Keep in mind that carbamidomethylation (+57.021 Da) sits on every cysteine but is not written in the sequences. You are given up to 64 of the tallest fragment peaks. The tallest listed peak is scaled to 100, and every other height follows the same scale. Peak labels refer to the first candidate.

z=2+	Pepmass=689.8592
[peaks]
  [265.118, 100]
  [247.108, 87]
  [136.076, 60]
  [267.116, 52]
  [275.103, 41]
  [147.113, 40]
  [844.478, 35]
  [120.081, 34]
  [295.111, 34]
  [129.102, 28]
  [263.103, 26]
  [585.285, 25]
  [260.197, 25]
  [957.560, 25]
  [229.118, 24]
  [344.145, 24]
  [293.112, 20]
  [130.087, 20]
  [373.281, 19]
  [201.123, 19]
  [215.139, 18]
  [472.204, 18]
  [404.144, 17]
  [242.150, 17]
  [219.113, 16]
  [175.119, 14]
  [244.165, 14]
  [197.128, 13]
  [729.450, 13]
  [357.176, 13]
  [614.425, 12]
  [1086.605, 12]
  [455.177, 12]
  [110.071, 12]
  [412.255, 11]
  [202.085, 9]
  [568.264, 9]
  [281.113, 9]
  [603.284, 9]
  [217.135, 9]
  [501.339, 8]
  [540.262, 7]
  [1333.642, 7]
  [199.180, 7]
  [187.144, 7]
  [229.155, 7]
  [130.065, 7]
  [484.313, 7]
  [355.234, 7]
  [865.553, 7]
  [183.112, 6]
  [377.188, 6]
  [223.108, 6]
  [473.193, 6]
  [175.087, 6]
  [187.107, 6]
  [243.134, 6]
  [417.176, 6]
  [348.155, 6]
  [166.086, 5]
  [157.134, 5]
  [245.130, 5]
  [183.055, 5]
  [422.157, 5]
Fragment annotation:
- y1-H2O, 129.102
- y1-NH3, 130.087
- Imm-Y, 136.076
- y1, 147.113
- LD-CO internal, 201.123
- EL-CO internal, 215.139
- LD internal, 229.118
- LQ internal, 242.150
- EL internal, 243.134
- y2, 260.197
- a2, 265.118
- b2-H2O, 275.103
- b2, 293.112
- LDD internal, 344.145
- LQI internal, 355.234
- DLQ internal, 357.176
- y3, 373.281
- b3-H2O, 404.144
- b3, 422.157
- DDLQ internal, 472.204
- y4-NH3, 484.313
- y4, 501.339
- y5, 614.425
- y6, 729.450
- y7, 844.478
- y8, 957.560
- y9, 1086.605
First choice: EYELDDLQILK
Match probability: 99%
Modified residues: none | Chemical formula: C62H99N13O22 | Share of listed intensity explained: 55% | Measured neutral mass: 1377.704 Da | Residues whose order the peaks leave open: E1-Y2

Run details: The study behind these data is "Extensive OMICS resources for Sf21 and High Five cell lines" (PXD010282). The study covers Spodoptera frugiperda and Trichoplusia ni. The sample: strain: Sf21; material: cells; extract: tryptic peptides, high pH reversed-phase prefractionated; method: MaxQuant Andromeda peak list, HCD FTMS. Digestion enzyme: trypsin. The software merged each recognised isotope cluster into one peak at charge 1.